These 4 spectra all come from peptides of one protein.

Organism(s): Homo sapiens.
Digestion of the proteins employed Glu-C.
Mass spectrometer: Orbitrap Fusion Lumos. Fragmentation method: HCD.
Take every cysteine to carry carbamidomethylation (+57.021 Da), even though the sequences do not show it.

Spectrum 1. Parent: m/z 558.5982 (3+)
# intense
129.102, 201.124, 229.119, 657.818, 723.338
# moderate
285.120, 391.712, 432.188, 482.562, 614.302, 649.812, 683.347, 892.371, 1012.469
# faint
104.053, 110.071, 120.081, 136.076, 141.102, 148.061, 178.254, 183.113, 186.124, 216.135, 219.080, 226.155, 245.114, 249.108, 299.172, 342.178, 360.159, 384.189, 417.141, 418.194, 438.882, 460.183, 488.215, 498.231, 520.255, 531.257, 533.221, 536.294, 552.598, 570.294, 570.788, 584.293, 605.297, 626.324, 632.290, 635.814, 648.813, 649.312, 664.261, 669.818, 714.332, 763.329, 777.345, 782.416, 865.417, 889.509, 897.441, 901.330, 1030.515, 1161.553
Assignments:
148.06: y1 +E
285.12: y2 +H
384.19: y3 +V
498.23: y4 +N
626.32: y5 +K
683.35: y6 +G
342.18: y6++
782.42: y7 +V
391.71: y7++
897.44: y8 +D
1012.47: y9 +D
570.79: y10++ +K
614.30: y11++ +S
657.82: y12++ +S
438.88: y12+++
723.34: y13++ +M
482.56: y13+++
520.26: y14+++ +L
229.12: b2 +DL
360.16: b3 +M
777.35: b7
892.37: b8 +D
605.30: y11-H2O++
648.81: y12-H2O++
714.33: y13-H2O++
201.12: a2
552.60: p-H2O+++
186.12: GK internal
216.14: SK internal
219.08: MS internal
418.19: SSKD internal
104.05: imm M
110.07: imm H
649.31: y12-H2O++ iso1
Best hit: DLMSSKDDVGKNVHE
Est. probability: 99%
Alternative assignments: none

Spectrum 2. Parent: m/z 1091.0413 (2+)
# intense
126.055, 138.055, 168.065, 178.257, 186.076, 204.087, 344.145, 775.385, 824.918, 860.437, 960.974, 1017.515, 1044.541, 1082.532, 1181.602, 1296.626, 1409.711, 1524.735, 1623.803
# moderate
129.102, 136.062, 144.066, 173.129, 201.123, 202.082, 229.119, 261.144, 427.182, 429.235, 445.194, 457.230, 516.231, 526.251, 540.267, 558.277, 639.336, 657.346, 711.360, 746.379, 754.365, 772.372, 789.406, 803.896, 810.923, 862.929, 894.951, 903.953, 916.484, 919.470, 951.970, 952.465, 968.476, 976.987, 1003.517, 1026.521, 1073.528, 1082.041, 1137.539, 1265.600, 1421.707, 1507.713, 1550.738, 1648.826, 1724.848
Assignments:
261.14: y2 +LE
916.48: y8
1044.54: y9 +Q
1181.60: y10 +H
1296.63: y11 +D
1409.71: y12 +L
1524.74: y13 +D
1623.80: y14 +V
1724.85: y15 +T
862.93: y15++
919.47: y16++ +L
976.99: y17++ +D
229.12: b2 +LD
344.15: b3 +D
457.23: b4 +L
558.28: b5 +T
657.35: b6 +V
772.37: b7 +D
1137.54: b10 +LDH
1265.60: b11 +Q
1421.71: b12 +R
711.36: b12++
775.39: b13++ +Q
1648.83: b14 +V
824.92: b14++
860.44: b15++ +A
903.95: b16++ +S
960.97: b17++ +N
1017.52: b18++ +L
445.19: y4-NH3
516.23: y5-NH3
1507.71: y13-NH3
803.90: y14-NH3++
968.48: y17-NH3++
540.27: b5-H2O
639.34: b6-H2O
754.37: b7-H2O
894.95: b16-H2O++
951.97: b17-H2O++
952.47: b17-NH3++
201.12: a2
429.24: a4
1082.04: p-H2O++
1082.53: p-NH3++
202.08: SN internal
Best hit: LDDLTVDLDHQRQVASNLE
Est. probability: 99%
Alternative assignments: none

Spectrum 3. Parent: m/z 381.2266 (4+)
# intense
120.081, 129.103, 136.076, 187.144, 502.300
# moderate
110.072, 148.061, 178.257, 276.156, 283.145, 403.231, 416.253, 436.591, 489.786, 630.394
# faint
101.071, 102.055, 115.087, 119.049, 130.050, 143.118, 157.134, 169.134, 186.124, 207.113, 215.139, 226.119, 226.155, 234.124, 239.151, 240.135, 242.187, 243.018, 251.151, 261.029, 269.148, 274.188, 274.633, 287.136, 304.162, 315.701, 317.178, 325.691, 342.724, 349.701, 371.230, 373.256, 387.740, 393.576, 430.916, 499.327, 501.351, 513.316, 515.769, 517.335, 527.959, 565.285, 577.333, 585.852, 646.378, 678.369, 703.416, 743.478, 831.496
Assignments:
148.06: y1 +E
304.16: y2 +R
403.23: y3 +V
502.30: y4 +V
630.39: y5 +K
315.70: y5++
743.48: y6 +L
585.85: y10++
436.59: y11+++ +H
215.14: b2 +TL
130.05: y1-H2O
287.14: y2-NH3
577.33: y10-NH3++
187.14: a2
102.06: imm E
110.07: imm H
Best hit: TLHKNNALKVVRE
Est. probability: 99%
Alternative assignments: none

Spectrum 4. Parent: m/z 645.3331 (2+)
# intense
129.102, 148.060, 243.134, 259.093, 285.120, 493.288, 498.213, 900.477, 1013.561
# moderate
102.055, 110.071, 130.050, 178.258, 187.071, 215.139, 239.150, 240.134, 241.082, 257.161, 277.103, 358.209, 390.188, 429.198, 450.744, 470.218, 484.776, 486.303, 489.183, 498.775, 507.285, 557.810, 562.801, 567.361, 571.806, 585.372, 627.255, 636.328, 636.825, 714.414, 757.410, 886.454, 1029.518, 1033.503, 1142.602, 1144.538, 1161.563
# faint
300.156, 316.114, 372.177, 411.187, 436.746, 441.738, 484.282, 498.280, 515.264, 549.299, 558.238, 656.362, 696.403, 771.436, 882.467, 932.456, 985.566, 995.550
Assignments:
148.06: y1 +E
277.10: y2 +E
390.19: y3 +L
932.46: y8
1033.50: y9 +T
1161.56: y10 +Q
257.16: b2 +KQ
358.21: b3 +T
486.30: b4 +K
585.37: b5 +V
714.41: b6 +E
771.44: b7 +G
900.48: b8 +E
450.74: b8++
1013.56: b9 +L
507.29: b9++
1142.60: b10 +E
571.81: b10++
130.05: y1-H2O
259.09: y2-H2O
372.18: y3-H2O
558.24: y5-H2O
1144.54: y10-NH3
239.15: b2-H2O
240.13: b2-NH3
567.36: b5-H2O
696.40: b6-H2O
882.47: b8-H2O
441.74: b8-H2O++
995.55: b9-H2O
498.28: b9-H2O++
498.78: b9-NH3++
562.80: b10-H2O++
985.57: a9
636.33: p-H2O++
636.83: p-NH3++
187.07: EG internal
215.14: EL-CO internal
243.13: EL internal
300.16: GEL internal
316.11: EGE internal
429.20: EGEL internal
102.06: imm E
Best hit: KQTKVEGELEE
Est. probability: 99%
Alternative assignments: none

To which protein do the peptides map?
Myosin-10 (MYH10, P35580).